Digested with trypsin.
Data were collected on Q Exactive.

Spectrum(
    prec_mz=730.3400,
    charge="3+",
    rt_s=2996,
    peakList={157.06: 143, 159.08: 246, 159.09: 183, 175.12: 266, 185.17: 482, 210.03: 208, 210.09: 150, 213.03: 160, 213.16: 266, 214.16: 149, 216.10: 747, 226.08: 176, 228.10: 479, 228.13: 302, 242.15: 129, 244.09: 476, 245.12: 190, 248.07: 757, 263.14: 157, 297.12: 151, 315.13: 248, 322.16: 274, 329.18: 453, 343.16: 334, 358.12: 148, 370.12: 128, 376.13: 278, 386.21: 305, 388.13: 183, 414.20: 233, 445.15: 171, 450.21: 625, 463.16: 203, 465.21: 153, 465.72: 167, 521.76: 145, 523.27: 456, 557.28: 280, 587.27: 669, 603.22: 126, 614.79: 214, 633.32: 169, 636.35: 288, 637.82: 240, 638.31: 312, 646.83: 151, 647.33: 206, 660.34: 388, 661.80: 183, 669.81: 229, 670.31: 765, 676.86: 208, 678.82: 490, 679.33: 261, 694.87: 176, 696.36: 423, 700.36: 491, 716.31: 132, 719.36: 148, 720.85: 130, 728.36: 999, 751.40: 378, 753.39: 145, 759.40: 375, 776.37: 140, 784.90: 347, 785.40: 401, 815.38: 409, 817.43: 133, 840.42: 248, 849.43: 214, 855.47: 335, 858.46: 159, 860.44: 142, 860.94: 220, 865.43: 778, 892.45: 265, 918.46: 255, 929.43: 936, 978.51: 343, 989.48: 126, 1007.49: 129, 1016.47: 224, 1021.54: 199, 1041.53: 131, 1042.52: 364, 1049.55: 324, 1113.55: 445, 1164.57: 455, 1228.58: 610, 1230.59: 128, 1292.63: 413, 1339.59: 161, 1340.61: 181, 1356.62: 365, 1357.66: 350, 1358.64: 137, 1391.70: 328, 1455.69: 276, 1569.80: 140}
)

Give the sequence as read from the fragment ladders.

Neutral precursor mass: 2187.998 Da, from m/z 730.3400 at charge 3+.

y series, reading in from the C-terminus, initial value water plus a proton (19.018):
y1 175.12: +156.10 = R
y2 322.16: +147.04 = M(+15.99)
y3 450.21: +128.05 = Q
y4 587.27: +137.06 = H
y5 700.36: +113.09 = L/I
y6 815.38: +115.02 = D
y7 929.43: +114.05 = N
y8 1042.52: +113.09 = L/I
y9 1113.55: +71.03 = A
y10 1228.58: +115.03 = D
y11 1356.62: +128.04 = Q
y12 1455.69: +99.07 = V
Last y ion to whole peptide (MH+): 733.32 = unidentified residues

These steps get as far as (733.32 Da)VQDALNDLHQM(ox)R, leaving the gaps open. Read L as L or I.

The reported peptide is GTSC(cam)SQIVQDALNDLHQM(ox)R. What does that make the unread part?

GTSC(cam)SQI weighs 733.306, for the gap of 733.32.
The peptide's calculated mass is 2188.000 Da.

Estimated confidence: firm, 99%
Peak assignments:
y12++ 728.36
y7 929.43
y7-CH4SO 865.43
y11-NH3++ 670.31
y4 587.27
y3 450.21
y10 1228.58
y5 700.36
y11++ 678.82
b3-H2O 228.10
y4-CH4SO 523.27
int. SQI 329.18
y9 1113.55
y12-CH4SO++ 696.36
y6 815.38
y13++ isotope 785.40
y11 1356.62
y8 1042.52
y13++ 784.90
y8-CH4SO 978.51
int. VQD 343.16
y12-CH4SO 1391.70
y9-CH4SO 1049.55
y3-CH4SO 386.21
y5-CH4SO 636.35
y9++ 557.28
int. C(cam)SQ 376.13
y12 1455.69
y2 322.16
y1 175.12
y15++ 892.45
int. QDA 315.13
y14-NH3++ 840.42
b2 159.08
int. VQDA 414.20
y11-H2O++ 669.81
y15-CH4SO++ isotope 860.94
y10++ 614.79
y11-CH4SO++ isotope 647.33
int. SC(cam)SQ 463.16
b4-H2O 388.13
y7++ isotope 465.72
y11-NH3 1339.59
y7++ 465.21
y11-CH4SO++ 646.83
int. C(cam)SQ-H2O 358.12
y12-H2O++ 719.36
y8++ 521.76
y15-CH4SO++ 860.44
y13-NH3++ 776.37
b7-H2O 716.31
b6-H2O 603.22